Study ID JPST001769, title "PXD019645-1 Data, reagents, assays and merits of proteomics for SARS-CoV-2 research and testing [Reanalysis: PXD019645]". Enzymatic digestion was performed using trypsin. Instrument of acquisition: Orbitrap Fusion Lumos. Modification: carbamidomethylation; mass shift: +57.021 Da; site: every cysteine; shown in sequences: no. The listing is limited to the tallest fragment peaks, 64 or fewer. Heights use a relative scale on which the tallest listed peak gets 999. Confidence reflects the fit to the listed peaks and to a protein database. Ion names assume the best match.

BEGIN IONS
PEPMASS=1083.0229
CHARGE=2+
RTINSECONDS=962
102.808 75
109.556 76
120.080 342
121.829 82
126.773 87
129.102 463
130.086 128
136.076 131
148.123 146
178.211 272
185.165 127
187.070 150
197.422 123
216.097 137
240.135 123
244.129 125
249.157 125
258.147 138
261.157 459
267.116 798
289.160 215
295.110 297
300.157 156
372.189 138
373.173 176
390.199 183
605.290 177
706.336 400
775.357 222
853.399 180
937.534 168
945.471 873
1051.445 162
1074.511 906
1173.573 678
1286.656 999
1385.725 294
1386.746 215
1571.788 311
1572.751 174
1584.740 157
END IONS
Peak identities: y11 = 1286.656, y9 = 1074.511, a2 = 267.116, y10 = 1173.573, y14 = 1571.788, b2 = 295.110, y12 = 1385.725, y6 = 775.357, y2 = 289.160, internal-LGE = 300.157, internal-GE = 187.070, immonium Y = 136.076
Putative peptide: MYLGEGEVLVEGLVEEENR, 99%
Modifications: none
Molecular formula: C93H149N23O34S
Error: -2.1 ppm
Explained intensity: 46%